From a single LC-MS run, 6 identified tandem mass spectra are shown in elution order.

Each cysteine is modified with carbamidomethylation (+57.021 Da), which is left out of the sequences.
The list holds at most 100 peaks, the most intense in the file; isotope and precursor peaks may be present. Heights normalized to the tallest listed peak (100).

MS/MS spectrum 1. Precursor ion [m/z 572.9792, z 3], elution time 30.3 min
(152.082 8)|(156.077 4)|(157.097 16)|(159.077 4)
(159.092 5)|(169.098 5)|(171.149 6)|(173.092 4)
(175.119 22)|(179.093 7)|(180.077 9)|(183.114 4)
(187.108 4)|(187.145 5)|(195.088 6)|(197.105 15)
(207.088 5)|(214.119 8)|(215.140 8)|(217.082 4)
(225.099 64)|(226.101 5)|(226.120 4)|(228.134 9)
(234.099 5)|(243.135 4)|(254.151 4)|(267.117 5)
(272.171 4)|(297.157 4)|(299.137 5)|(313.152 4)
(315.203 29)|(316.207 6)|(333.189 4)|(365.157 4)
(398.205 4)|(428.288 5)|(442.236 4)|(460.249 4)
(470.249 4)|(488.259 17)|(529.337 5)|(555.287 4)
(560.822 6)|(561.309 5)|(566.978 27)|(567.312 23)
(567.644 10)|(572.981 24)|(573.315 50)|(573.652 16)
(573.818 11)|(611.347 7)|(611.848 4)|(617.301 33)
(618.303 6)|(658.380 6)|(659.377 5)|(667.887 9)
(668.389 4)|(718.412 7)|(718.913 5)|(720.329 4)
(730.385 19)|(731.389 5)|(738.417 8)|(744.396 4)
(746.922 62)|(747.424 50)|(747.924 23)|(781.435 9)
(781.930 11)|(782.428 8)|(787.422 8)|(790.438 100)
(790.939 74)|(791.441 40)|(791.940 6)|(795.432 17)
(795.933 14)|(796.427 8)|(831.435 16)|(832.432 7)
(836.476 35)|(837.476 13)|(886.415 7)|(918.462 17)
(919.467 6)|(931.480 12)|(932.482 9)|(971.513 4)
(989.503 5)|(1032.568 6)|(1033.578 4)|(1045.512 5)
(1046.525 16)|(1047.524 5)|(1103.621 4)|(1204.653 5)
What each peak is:
157.10	internal GV
159.08	internal SA
173.09	internal AT
175.12	y1
187.15	internal TL-CO
195.09	internal HG
197.11	a2
207.09	b2-H2O
215.14	internal TL
225.10	b2
226.10	b2 13C
254.15	internal PGV
333.19	y3
470.25	y4
560.82	y11(2+)
566.98	precursor-H2O(3+)
567.31	precursor-H2O(3+) 13C
567.64	precursor-H2O(3+) 13C2
572.98	precursor(3+)
573.32	precursor(3+) 13C
573.65	precursor(3+) 13C2
746.92	y15(2+)
747.42	y15(2+) 13C
747.92	y15(2+) 13C2
781.44	y16-H2O(2+)
781.93	y16-NH3(2+)
782.43	y16-NH3(2+) 13C
790.44	y16(2+)
790.94	y16(2+) 13C
791.44	y16(2+) 13C2
791.94	y16(2+) 13C3
836.48	y8
837.48	y8 13C
1032.57	y10-NH3
1033.58	y10-NH3 13C
Matches: {"HSATLSAGRPGVLHGTR": "highly likely, 90%"}
Elemental formula: C72H121N27O22
Matched intensity: 61%

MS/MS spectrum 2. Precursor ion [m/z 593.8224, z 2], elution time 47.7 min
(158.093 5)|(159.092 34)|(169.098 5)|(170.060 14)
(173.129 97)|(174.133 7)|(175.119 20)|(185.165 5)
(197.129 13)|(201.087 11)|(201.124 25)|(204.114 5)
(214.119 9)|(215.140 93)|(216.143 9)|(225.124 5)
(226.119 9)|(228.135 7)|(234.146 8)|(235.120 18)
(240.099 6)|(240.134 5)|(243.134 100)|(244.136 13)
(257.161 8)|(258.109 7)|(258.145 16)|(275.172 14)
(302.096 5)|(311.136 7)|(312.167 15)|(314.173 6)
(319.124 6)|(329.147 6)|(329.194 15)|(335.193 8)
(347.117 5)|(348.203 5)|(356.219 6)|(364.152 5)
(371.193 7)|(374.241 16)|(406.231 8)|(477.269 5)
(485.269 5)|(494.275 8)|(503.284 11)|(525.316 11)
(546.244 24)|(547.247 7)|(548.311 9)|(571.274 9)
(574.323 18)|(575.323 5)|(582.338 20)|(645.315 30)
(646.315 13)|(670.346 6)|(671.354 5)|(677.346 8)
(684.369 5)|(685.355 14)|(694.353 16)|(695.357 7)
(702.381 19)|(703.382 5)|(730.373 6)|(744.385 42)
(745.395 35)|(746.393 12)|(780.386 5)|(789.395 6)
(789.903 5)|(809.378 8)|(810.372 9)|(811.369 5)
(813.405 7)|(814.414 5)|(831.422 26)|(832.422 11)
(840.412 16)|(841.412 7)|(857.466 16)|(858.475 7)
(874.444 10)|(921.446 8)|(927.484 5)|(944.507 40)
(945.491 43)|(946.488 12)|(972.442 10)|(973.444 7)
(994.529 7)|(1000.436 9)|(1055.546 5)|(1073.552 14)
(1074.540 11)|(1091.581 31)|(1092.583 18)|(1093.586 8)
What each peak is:
201.12	y2-NH3
215.14	a2
216.14	a2 13C
225.12	b2-H2O
228.14	internal VGA
240.10	internal EAG-H2O
243.13	b2
244.14	b2 13C
257.16	y3-H2O
258.11	internal EAG
258.15	y3-NH3
275.17	y3
314.17	internal IEA
329.15	internal EAGA
356.22	b3
371.19	internal IEAG
374.24	y4
503.28	y5
574.32	y6
575.32	y6 13C
685.36	y8-NH3
702.38	y8
703.38	y8 13C
813.41	b8
814.41	b8 13C
831.42	y9
832.42	y9 13C
927.48	y10-NH3
944.51	y10
Matches: {"ELIEAGAEVGAK": "highly likely, 90%", "LEIEAGAEVGAK": "less likely, 10%"}
Elemental formula: C51H87N13O19
Matched intensity: 36%

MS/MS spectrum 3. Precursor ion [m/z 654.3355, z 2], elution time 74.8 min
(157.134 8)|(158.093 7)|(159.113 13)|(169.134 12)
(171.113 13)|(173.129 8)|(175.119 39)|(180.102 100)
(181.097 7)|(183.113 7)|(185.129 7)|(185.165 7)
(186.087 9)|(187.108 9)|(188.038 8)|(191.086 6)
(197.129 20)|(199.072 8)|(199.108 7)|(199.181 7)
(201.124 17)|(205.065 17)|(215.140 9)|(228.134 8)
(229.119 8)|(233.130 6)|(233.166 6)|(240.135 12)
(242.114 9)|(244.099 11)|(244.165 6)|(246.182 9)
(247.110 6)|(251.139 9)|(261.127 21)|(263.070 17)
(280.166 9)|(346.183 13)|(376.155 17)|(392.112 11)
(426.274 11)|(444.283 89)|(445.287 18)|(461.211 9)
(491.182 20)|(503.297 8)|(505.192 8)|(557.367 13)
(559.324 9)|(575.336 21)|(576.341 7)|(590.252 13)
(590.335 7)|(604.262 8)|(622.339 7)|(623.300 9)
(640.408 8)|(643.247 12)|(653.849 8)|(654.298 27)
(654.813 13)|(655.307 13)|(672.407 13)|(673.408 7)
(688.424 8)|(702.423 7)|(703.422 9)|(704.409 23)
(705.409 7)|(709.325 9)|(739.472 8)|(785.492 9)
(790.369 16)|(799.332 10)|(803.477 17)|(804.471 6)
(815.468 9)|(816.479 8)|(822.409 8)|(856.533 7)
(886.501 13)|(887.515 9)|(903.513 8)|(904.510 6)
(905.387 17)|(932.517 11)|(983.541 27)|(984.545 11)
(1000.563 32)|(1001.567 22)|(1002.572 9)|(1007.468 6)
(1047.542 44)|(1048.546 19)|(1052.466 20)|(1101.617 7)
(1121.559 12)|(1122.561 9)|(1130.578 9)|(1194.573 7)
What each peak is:
197.13	b2-CH4SO
233.13	a2
246.18	y2
261.13	b2
376.16	b3
392.11	internal M[Oxidation]DE
426.27	y4-H2O
444.28	y4
445.29	y4 13C
491.18	internal M[Oxidation]DEV
505.19	b4
557.37	y5
604.26	b5
622.34	precursor-CH4SO(2+)
640.41	y6-CH4SO
704.41	y6
705.41	y6 13C
739.47	y7-CH4SO
803.48	y7
932.52	y8
983.54	y9-CH4SO
984.55	y9-CH4SO 13C
1047.54	y9
1048.55	y9 13C
1130.58	y10-CH4SO
1194.57	y10
Matches: {"IM[Oxidation]DEVM[Oxidation]IPTVK": "almost certain, 99%"}
Elemental formula: C56H98N12O19S2
Matched intensity: 34%

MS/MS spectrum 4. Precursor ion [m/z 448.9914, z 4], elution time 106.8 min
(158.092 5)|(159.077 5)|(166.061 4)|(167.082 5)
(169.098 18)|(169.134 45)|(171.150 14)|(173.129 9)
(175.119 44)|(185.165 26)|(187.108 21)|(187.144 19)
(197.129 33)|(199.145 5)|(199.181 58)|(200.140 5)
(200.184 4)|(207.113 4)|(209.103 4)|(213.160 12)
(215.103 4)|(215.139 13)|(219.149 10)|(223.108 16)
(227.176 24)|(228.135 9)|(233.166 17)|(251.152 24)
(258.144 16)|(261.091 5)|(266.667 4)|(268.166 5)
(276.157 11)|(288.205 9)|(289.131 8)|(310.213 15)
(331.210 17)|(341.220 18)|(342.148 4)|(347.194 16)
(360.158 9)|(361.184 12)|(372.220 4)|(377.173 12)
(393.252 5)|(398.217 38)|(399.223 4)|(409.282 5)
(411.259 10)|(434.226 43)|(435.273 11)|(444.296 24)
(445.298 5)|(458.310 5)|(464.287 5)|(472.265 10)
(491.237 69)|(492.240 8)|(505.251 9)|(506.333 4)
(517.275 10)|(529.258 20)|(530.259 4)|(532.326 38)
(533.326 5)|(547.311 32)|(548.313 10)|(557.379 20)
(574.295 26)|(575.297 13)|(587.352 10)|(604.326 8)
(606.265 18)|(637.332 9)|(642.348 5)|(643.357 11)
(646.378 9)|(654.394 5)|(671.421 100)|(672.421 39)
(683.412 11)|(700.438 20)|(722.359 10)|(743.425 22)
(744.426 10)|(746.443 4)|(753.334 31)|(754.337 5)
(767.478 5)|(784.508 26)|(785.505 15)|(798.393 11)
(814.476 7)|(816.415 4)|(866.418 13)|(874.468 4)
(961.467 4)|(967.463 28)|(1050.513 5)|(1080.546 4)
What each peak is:
209.10	y4-NH3(2+)
251.15	b2
258.14	y2-H2O
268.17	internal APV
276.16	y2
310.21	internal PVI
347.19	y3
372.22	y7(2+)
398.22	b3
399.22	b3 13C
434.23	y4
529.26	b4
530.26	b4 13C
547.31	y5
548.31	y5 13C
574.30	b10(2+)
642.35	b5
646.38	y6
743.43	y7
744.43	y7 13C
798.39	b7-H2O
814.48	y8
816.42	b7
961.47	b8-H2O
1050.51	b9
Matches: {"IHFMLSSYAPVISAEK": "almost certain, 99%"}
Elemental formula: C83H129N19O23S
Matched intensity: 23%

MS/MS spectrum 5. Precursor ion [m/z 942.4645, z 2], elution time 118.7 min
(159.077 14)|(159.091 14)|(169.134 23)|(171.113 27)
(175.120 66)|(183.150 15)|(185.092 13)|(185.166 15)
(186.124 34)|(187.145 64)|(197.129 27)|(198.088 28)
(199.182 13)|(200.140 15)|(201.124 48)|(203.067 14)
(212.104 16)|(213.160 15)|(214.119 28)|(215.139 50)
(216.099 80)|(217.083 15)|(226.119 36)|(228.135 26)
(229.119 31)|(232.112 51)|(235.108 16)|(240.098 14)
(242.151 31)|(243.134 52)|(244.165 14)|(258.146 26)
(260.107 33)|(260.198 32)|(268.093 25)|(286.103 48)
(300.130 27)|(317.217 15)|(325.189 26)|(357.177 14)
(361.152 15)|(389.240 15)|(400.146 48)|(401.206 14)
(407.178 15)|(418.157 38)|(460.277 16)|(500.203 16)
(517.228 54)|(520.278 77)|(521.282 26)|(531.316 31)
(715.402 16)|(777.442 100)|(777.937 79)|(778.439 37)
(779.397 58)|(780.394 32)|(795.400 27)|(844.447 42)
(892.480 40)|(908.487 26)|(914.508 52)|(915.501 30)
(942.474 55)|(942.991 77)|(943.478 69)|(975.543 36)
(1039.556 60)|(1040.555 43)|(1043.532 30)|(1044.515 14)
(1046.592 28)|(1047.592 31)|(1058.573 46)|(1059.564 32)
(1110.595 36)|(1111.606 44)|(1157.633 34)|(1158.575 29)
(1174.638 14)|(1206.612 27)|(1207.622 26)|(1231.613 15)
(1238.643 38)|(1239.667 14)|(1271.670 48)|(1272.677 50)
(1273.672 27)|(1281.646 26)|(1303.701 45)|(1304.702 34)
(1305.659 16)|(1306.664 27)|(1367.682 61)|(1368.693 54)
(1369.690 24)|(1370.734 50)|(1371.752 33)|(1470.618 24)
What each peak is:
203.07	b2
260.20	y2
286.10	b3-H2O
357.18	internal VEQ
389.24	y3
400.15	b4-H2O
418.16	b4
460.28	y4
500.20	b5-NH3
517.23	b5
520.28	y9(2+)
531.32	y5
715.40	y7-CH4SO
779.40	y7
780.39	y7 13C
892.48	y8
1039.56	y9
1040.56	y9 13C
1046.59	y10-CH4SO
1047.59	y10-CH4SO 13C
1110.60	y10
1111.61	y10 13C
1238.64	y11
1367.68	y12
1368.69	y12 13C
1369.69	y12 13C2
Matches: {"DSTNVEQAFITM[Oxidation]AAEIK": "almost certain, 99%"}
Elemental formula: C80H130N20O30S
Matched intensity: 29%

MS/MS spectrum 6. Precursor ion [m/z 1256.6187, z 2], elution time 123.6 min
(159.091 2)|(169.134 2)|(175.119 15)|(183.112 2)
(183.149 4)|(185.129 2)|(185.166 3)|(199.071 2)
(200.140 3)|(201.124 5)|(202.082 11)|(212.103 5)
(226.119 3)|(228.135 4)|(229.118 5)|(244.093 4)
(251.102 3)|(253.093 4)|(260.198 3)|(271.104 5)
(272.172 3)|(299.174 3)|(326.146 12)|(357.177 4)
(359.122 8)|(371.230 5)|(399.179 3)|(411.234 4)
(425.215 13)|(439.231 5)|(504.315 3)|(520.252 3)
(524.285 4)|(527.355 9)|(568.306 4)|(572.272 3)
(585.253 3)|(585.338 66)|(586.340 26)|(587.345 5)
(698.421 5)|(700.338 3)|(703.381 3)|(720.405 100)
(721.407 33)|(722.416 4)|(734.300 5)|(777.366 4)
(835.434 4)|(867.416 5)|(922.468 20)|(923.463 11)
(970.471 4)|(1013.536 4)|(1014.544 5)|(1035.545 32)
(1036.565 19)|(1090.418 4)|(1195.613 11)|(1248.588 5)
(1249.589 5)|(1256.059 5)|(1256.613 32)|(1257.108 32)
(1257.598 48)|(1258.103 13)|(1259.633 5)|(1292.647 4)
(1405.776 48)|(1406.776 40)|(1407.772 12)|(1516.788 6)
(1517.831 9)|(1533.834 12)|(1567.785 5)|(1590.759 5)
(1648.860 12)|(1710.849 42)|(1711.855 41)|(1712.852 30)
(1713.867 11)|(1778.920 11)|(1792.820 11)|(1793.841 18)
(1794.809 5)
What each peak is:
175.12	y1
201.12	a2
226.12	internal GAP
229.12	b2
357.18	b3
359.12	internal QDD
425.22	y3
524.29	y4
703.38	y6-NH3
720.41	y6
721.41	y6 13C
722.42	y6 13C2
835.43	y7
922.47	y8
923.46	y8 13C
1035.55	y9
1256.61	precursor(2+)
1257.11	precursor(2+) 13C
1590.76	b14
1792.82	b16
Matches: {"DLQDDYM[Oxidation]NGAPLKISDPVVSYR": "highly likely, 90%"}
Elemental formula: C109H170N28O38S
Matched intensity: 34%

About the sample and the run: The protease here was trypsin. Run on Q Exactive.